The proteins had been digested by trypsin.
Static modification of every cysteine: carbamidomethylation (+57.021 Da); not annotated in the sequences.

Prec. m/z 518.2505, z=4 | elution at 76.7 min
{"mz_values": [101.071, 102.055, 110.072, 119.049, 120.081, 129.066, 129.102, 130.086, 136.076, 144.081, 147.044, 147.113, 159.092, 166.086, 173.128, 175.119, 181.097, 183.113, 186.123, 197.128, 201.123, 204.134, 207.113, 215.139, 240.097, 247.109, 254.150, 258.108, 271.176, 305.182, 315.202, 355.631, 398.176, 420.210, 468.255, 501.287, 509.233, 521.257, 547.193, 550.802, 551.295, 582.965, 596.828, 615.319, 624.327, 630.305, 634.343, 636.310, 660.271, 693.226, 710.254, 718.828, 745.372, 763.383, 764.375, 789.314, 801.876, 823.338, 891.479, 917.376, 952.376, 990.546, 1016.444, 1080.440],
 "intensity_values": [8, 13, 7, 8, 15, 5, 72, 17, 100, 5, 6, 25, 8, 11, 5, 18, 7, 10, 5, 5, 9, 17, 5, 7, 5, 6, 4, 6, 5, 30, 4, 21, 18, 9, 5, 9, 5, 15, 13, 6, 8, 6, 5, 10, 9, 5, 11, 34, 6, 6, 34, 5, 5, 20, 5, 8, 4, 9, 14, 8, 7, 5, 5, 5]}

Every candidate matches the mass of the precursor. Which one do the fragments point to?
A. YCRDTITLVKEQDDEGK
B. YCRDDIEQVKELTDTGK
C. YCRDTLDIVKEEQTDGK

B fits best.

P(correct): 99%
Identified fragments: 101.07 is Imm-Q, 102.06 is Imm-E, 129.10 is y1-H2O, 130.09 is y1-NH3, 136.08 is Imm-Y, 147.11 is y1, 186.12 is y2-H2O, 197.13 is int. LT-H2O, 204.13 is y2, 215.14 is int. LT, 240.10 is int. EQ-H2O, 258.11 is int. EQ, 305.18 is y3, 355.63 is b5++, 420.21 is y4, 521.26 is y5, 547.19 is int. CRDD, 550.80 is y10-H2O++, 551.30 is y10-NH3++, 582.97 is y15+++, 615.32 is y11-H2O++, 624.33 is y11++, 634.34 is y6, 636.31 is y16+++, 693.23 is b5-NH3, 710.25 is b5, 718.83 is b11++, 745.37 is y7-H2O, 763.38 is y7, 823.34 is b6, 891.48 is y8, 952.38 is b7, 990.55 is y9, 1080.44 is b8